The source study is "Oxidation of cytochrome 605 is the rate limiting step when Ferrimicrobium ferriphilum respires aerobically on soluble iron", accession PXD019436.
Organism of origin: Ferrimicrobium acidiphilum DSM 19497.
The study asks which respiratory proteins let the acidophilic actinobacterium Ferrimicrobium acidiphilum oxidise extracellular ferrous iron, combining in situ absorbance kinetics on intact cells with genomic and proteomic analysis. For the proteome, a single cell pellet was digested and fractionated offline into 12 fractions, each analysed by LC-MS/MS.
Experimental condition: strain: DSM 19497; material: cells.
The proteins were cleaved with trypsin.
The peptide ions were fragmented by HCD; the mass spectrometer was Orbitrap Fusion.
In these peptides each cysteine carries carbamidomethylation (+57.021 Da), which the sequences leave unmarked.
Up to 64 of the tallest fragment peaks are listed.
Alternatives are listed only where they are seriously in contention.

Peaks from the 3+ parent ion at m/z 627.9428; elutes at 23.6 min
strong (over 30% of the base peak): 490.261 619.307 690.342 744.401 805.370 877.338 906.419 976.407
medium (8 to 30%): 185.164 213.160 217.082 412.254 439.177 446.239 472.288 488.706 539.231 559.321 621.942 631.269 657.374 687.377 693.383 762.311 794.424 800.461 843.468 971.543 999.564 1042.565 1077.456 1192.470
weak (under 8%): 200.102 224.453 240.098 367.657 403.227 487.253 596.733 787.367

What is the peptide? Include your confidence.
TDREEMDVTDAESVER
Conf.: 0.99
Alternative assignments: nothing close

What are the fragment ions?
b2 217.082, y3 403.227, b7^2 439.177, b8^2 488.706, y4 490.261, b9^2 539.231, y5 619.307, parent-H2O^3 621.942, b5 631.269, y6 690.342, b6 762.311, y7-H2O 787.367, y7 805.370, b7 877.338, y8 906.419, b8 976.407, b9 1077.456
Apparently also in the isolation window: EQAQLQIAAER/2 at m/z 628.83, with y4 446.239, y5 559.321, y6 687.377, y7 800.461, y9 999.564